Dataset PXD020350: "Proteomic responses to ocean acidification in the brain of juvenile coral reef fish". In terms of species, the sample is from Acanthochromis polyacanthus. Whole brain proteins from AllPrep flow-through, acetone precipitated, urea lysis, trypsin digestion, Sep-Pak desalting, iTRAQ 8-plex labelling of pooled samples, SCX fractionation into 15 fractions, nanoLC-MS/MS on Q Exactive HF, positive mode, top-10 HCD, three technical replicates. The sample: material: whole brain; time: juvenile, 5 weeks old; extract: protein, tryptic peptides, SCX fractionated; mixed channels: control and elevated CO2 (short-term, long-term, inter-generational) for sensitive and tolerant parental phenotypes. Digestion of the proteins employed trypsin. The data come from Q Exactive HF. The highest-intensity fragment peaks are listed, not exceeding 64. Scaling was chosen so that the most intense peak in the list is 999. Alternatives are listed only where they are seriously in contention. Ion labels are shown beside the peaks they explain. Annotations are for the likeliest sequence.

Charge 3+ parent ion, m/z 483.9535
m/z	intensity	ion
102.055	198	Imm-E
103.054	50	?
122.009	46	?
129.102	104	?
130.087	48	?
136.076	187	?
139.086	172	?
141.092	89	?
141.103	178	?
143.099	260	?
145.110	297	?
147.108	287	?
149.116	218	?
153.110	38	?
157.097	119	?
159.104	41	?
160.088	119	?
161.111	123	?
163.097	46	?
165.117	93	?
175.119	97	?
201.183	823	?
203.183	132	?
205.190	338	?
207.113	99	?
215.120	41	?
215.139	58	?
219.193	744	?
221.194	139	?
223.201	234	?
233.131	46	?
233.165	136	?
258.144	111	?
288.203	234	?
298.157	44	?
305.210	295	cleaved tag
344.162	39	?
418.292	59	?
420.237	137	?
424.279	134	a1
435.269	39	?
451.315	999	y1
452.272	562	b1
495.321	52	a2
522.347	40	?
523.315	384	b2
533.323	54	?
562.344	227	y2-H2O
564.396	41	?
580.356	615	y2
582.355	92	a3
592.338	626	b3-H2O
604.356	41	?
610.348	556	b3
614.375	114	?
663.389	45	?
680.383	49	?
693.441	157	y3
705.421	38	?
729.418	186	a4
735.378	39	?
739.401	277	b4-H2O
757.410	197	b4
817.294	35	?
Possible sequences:
  (+304.21)-FASFIEK(+304.21) [fairly confident, 90%]
PTMs: an iTRAQ 8-plex tag on the N-terminus and an iTRAQ 8-plex tag on K7
Share of listed intensity explained: 46%
Protein match: Peripherin (A0A3Q1EPX6)
Protein positions: 134-140
Precursor neutral mass: 1448.839 Da
Order not shown by the fragments: none